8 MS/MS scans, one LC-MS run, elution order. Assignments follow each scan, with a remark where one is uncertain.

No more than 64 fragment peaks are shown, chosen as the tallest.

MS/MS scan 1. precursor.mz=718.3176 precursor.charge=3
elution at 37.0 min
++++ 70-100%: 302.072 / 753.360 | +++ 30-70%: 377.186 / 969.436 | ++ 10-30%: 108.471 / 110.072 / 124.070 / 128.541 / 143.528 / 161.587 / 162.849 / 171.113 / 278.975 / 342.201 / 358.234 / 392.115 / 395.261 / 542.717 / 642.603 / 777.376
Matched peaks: 753.360 = y6, 377.186 = y6^2, 969.436 = y8 +SE, 542.717 = b10^2, 110.072 = immonium H
Ranking:
#1 GAVHLDDDNM(ox)VSEPHETNR as its M+1 isotope - 60%

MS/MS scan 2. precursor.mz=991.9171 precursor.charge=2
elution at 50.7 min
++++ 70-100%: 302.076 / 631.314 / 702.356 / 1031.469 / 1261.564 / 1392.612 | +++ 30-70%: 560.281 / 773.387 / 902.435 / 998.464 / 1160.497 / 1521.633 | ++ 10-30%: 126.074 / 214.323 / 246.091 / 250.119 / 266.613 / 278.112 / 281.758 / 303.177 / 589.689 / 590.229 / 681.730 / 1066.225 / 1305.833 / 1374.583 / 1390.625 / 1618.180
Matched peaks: 303.177 = y2 +QR, 560.281 = y4 +EQ, 631.314 = y5 +A, 702.356 = y6 +A, 773.387 = y7 +A, 902.435 = y8 +E, 1031.469 = y9 +E, 1160.497 = y10 +E, 1261.564 = y11 +T, 1392.612 = y12 +M, 1521.633 = y13 +E, 246.091 = b2 +MN, 590.229 = b6, 1374.583 = y12-H2O
Ranking:
#1 MNSGAEMTEEEAAAEQQR as its M+1 isotope - 99%
Taxon: Arabidopsis thaliana | Residues the ladder does not order: M1-N2, S3-A5, E15-Q16, Q17-R18

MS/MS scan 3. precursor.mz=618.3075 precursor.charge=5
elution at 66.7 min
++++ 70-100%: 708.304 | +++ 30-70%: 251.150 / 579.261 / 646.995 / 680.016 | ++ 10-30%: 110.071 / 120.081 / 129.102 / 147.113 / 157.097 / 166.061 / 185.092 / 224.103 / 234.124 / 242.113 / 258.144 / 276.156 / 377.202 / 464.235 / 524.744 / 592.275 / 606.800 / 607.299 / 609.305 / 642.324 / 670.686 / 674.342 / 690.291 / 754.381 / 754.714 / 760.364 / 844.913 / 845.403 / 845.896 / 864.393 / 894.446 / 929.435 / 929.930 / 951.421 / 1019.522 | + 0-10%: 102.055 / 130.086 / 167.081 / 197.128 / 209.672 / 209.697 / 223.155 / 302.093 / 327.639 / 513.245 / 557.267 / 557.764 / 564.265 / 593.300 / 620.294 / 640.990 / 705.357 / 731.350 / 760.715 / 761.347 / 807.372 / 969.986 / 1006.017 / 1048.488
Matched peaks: 147.113 = y1 +K, 276.156 = y2 +E, 377.202 = y3 +T, 464.235 = y4 +S, 579.261 = y5 +D, 708.304 = y6 +E, 807.372 = y7 +V, 864.393 = y8 +G, 951.421 = y9 +S, 1048.488 = y10 +P, 524.744 = y10^2, 251.150 = b2 +IH, 969.986 = b17^2, 646.995 = b17^3, 1019.522 = b18^2 +V, 680.016 = b18^3, 129.102 = y1-H2O, 130.086 = y1-NH3, 258.144 = y2-H2O, 690.291 = y6-H2O, 223.155 = a2, 157.097 = internal GV, 167.081 = internal PS-H2O, 185.092 = internal PS, 197.128 = internal VP, 224.103 = internal PSG-H2O, 242.113 = internal PSG, 102.055 = immonium E, 110.071 = immonium H
Ranking:
#1 IHSDALTEKLEEAHHLNVPSGVEDSTEK as its M+2 isotope - 90%
Residues the ladder does not order: I1-H2, S3-N17

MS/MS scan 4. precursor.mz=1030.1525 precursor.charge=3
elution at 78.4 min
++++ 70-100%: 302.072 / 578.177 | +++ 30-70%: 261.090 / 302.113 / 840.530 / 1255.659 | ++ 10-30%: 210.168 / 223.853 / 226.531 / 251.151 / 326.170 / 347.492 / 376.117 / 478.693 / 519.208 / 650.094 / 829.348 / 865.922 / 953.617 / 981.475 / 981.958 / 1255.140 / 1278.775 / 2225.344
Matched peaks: 840.530 = y7, 953.617 = y8 +L, 1278.775 = y11 +PEV, 1255.140 = y24^2, 261.090 = b2 +ME, 376.117 = b3 +D, 578.177 = b5 +SD, 326.170 = internal PEV
Ranking:
#1 MEDSDPEDGIQGSSGSTDPEVLPQNLLKK as its M+2 isotope - 60%

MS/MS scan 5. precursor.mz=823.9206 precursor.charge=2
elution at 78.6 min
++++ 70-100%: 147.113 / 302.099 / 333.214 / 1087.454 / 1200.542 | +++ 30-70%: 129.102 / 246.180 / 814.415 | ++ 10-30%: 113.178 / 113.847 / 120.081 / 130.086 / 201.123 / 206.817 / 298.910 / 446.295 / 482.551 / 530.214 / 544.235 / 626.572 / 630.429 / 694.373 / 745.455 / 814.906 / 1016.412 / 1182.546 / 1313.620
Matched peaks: 147.113 = y1 +K, 246.180 = y2 +V, 333.214 = y3 +S, 446.295 = y4 +I, 745.455 = y7 +DAI, 694.373 = y12^2, 544.235 = b4, 1016.412 = b8, 1087.454 = b9 +A, 1200.542 = b10 +I, 1313.620 = b11 +I, 129.102 = y1-H2O, 130.086 = y1-NH3, 814.415 = p-H2O^2, 814.906 = p-NH3^2, 201.123 = internal IS
Ranking:
#1 EEERDELDAIISVK as its M+1 isotope - 99%
Residues the ladder does not order: E3-R4, D5-L7

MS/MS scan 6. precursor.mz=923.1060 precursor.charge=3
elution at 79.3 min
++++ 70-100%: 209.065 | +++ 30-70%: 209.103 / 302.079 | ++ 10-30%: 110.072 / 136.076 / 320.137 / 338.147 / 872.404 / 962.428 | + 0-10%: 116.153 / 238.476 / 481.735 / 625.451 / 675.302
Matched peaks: 872.404 = y8, 209.103 = b2 +HA, 338.147 = b3 +E, 481.735 = b9^2, 320.137 = b3-H2O, 110.072 = immonium H
Ranking:
#1 HAEPDVDVVAANTFNWKPEDTDAPK as its M+1 isotope - 55%

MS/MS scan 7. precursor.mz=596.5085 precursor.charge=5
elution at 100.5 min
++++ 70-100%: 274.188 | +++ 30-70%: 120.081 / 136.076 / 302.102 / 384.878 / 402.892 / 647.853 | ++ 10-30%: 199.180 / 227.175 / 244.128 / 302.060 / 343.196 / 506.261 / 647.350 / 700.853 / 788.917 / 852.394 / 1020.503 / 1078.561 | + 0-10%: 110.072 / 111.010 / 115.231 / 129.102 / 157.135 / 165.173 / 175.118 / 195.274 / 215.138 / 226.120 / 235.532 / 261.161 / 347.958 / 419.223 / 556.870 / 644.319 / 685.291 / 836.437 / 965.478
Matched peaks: 175.118 = y1 +R, 274.188 = y2 +V, 647.350 = y10^2, 788.917 = y12^2 +PW, 244.128 = b2 +DK, 343.196 = b3 +V, 506.261 = b4 +Y, 700.853 = b12^2, 226.120 = b2-H2O, 110.072 = immonium H, 120.081 = immonium F, 136.076 = immonium Y, 647.853 = y10^2 M+1
Ranking:
#1 DKVYPEGTHLM(ox)IPWFERPVIYDVR as its M+2 isotope - 85%
Taxon: Arabidopsis thaliana | Residues the ladder does not order: D1-K2, P5-I12, P13-W14, F15-D22

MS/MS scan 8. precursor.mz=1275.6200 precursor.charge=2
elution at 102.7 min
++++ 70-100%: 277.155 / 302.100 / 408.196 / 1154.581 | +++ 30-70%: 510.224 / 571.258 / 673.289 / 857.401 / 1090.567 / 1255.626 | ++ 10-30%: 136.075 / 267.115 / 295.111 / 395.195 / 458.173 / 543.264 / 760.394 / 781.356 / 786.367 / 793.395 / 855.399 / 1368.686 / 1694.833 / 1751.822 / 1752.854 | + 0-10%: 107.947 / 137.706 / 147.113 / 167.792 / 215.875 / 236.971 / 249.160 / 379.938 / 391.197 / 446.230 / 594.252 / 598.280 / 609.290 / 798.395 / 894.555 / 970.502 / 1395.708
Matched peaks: 147.113 = y1 +K, 395.195 = y3 +TM(ox), 510.224 = y4 +D, 673.289 = y5 +Y, 786.367 = y6 +I, 857.401 = y7 +A, 970.502 = y8 +L, 1154.581 = y10 +PS, 1255.626 = y11 +T, 1368.686 = y12 +L, 1694.833 = y16, 1751.822 = y17 +G, 277.155 = b2 +IY, 408.196 = b3 +M, 571.258 = b4 +Y, 798.395 = b6 +LN, 855.399 = b7 +G, 609.290 = y5-CH4SO, 781.356 = b6-NH3, 249.160 = a2, 543.264 = a4, 267.115 = internal YM-CO, 295.111 = internal YM, 391.197 = internal YLN, 458.173 = internal YMY, 136.075 = immonium Y
Ranking:
#1 IYMYLNGPGGDLTPSLAIYDTM(ox)K as its M+1 isotope - 99%
Residues the ladder does not order: I1-Y2, L5-N6, P8-D11, P14-S15, T21-M22

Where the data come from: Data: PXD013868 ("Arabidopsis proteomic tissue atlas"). The analysed material came from Arabidopsis thaliana. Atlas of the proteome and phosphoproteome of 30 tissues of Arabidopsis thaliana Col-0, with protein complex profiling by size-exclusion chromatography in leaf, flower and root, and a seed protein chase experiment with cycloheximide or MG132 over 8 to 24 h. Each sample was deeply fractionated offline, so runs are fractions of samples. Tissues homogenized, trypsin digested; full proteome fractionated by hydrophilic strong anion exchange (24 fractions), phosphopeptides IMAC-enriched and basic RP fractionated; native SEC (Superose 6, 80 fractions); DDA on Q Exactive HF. Sample conditions: strain: Columbia-0; genotype: wild type. The peptides result from digestion with trypsin. Spectra were recorded on Q Exactive HF using HCD fragmentation.